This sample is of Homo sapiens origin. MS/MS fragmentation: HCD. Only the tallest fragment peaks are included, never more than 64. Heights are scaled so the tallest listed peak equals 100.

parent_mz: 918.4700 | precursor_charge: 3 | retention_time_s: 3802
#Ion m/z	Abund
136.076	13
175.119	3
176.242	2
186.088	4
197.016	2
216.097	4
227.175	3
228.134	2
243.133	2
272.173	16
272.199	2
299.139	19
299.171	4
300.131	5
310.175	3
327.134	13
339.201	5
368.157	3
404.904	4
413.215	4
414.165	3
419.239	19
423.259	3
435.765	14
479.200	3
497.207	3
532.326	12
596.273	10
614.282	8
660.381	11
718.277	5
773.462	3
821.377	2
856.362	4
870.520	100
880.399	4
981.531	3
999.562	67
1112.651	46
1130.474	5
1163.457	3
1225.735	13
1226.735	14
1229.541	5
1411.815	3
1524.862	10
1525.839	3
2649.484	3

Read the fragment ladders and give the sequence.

A precursor at m/z 918.4700 with charge 3+ means a neutral mass of 2752.388 Da.

y series, C-terminal end first, starting from the mass of water plus a proton (19.018):
y1 175.119: +156.101 = R
y2 272.173: +97.054 = P
y3 419.239: +147.066 = F
y4 532.326: +113.087 = L/I
y5 660.381: +128.055 = Q
y6 773.462: +113.081 = L/I
y7 870.520: +97.058 = P
y8 999.562: +129.042 = E
y9 1112.651: +113.089 = L/I
y10 1225.735: +113.084 = L/I
y? 1524.862: +299.127 = an unresolved gap
End of the y ladder to MH+: 1228.53 = an unresolved gap

b ladder, starting at 1.007 for a proton, read from the N-terminus:
b2 327.134: +326.127 = a mass that would fit Y + Y
b3 414.165: +87.031 = S
b5 614.282: +200.117 = a gap (could be L/I + S, or T + V, in either order)
b? 1130.474: +516.192 = an unresolved gap
b? 1229.541: +99.067 = V

Combined: (326.127 Da)S(200.117 Da)(516.192 Da)V(299.127 Da)LLEPLQLFPR. These steps give only the mass of each gap. L = Leu or Ile.

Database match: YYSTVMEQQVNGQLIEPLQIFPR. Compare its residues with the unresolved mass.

YY accounts for the 326.127 gap (calc. 326.127).
TV accounts for the 200.117 gap (calc. 200.116).
MEQQ accounts for the 516.192 gap (calc. 516.200).
NGQ accounts for the 299.127 gap (calc. 299.123).
Total: 2752.389 Da calculated, 2752.388 Da from the precursor.

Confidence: very strong
Peak identities: 175.119 y1 | 272.173 y2 | 419.239 y3 | 532.326 y4 | 660.381 y5 | 773.462 y6 | 870.520 y7 | 435.765 y7 2+ | 999.562 y8 | 1112.651 y9 | 1225.735 y10 | 1524.862 y13 | 327.134 b2 | 414.165 b3 | 614.282 b5 | 1130.474 b9 | 1229.541 b10 | 497.207 b4-H2O | 596.273 b5-H2O | 856.362 b7-H2O | 299.139 a2 | 186.088 int(GQ) | 227.175 int(LI) | 228.134 int(QV) | 243.133 int(IE) | 299.171 int(GQL) | 300.131 int(NGQ) | 339.201 int(PLQ) | 413.215 int(NGQL) | 136.076 immonium Y | 1226.735 y10 M+1